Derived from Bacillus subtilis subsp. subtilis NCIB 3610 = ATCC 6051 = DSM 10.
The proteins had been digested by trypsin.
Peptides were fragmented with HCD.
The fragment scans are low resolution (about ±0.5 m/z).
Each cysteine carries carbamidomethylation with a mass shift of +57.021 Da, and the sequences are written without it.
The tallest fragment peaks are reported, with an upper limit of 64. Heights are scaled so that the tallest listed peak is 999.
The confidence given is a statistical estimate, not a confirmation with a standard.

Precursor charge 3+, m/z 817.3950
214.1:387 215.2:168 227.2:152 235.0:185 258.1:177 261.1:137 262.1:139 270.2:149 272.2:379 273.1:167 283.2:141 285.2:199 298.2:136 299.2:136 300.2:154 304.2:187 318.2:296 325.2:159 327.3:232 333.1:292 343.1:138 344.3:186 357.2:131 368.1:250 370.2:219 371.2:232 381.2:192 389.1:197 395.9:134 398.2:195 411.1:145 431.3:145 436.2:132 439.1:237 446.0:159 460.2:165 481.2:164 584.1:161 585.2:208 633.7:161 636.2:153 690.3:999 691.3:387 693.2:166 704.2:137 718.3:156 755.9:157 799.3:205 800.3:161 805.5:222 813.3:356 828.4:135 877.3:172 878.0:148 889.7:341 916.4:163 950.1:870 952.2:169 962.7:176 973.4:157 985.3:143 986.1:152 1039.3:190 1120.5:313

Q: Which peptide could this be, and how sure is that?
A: GGVLAEGIVSGQYVFCPMHDWK
Conf.: near certain, 99%

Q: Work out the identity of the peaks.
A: 214.1 [b3], 327.3 [b4], 333.1 [y2], 398.2 [b5], 585.2 [y4], 755.9 [y11++], 813.3 [y6], 877.3 [y14++], 962.7 [y16++], 973.4 [y7], 1120.5 [y8]